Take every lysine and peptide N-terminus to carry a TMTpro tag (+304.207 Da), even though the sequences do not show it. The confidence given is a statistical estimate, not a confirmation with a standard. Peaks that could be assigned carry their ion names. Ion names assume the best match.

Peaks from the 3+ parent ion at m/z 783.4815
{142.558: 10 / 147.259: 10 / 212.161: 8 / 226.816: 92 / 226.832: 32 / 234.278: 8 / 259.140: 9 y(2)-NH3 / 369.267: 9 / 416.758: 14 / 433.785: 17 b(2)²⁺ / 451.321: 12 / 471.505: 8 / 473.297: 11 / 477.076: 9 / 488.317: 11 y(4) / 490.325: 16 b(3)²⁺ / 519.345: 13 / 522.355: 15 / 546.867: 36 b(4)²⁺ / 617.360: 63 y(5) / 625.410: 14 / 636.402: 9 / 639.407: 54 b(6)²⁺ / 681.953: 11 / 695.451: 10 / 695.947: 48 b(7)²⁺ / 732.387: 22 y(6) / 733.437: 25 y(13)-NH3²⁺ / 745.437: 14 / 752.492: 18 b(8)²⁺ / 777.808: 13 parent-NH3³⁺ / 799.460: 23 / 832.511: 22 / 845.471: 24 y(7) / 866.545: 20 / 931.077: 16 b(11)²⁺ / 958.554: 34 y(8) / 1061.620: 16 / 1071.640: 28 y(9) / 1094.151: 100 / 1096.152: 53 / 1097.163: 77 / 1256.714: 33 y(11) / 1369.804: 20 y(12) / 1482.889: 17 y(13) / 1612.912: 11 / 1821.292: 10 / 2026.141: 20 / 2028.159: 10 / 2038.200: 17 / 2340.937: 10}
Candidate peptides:
1) KELLGQLLLDEIVTR (almost certain)
Mods: only the fixed ones | Calculated mass: 2347.4336 Da | Matched intensity: 42% | Backbone bonds with an ion: 9 of 14

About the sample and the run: Protein digestion was performed with trypsin. Acquired on Orbitrap Fusion Lumos.